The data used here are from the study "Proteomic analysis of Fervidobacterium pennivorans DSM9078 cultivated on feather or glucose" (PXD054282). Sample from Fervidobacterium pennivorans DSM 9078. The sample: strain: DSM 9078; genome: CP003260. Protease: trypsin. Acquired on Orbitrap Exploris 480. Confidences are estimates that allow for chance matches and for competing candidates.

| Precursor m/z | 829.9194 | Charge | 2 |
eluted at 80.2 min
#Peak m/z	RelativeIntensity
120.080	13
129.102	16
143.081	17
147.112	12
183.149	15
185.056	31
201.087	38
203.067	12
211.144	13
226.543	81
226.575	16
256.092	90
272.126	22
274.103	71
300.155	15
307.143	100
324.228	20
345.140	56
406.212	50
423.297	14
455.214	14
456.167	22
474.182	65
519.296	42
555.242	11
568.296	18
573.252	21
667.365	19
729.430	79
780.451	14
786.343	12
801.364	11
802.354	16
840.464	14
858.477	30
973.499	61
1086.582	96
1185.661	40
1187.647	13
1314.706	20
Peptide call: DSAAEVLDEPILVC(cam)K
Match probability: 99%
Chemical formula: C71H119N17O26S | Explained intensity: 85% | Backbone bonds with an ion: 12 of 14 | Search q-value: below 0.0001 | Protein: Acyl-CoA hydrolase (Ferpe_0538, H9UAY3) | Location: 107-121 | Taxon: Fervidobacterium pennivorans | Cleavage: one end was not made by the enzyme | Residues whose order the peaks leave open: D1-S2, P10-I11
Peaks accounted for: 129.102 [y1-H2O]; 143.081 [int(AA)]; 147.112 [y1]; 183.149 [int(PI-CO)]; 185.056 [b2-H2O]; 201.087 [int(AE)]; 203.067 [b2]; 211.144 [int(PI)]; 256.092 [b3-H2O]; 272.126 [int(AAE)]; 274.103 [b3]; 300.155 [int(AEV)]; 307.143 [y2]; 324.228 [int(PIL)]; 345.140 [b4]; 406.212 [y3]; 423.297 [int(PILV)]; 455.214 [int(LDEP)]; 456.167 [b5-H2O]; 474.182 [b5]; 519.296 [y4]; 555.242 [b6-H2O]; 573.252 [b6]; 729.430 [y6]; 801.364 [b8]; 840.464 [y7-H2O]; 858.477 [y7]; 973.499 [y8]; 1086.582 [y9]; 1185.661 [y10]; 1314.706 [y11]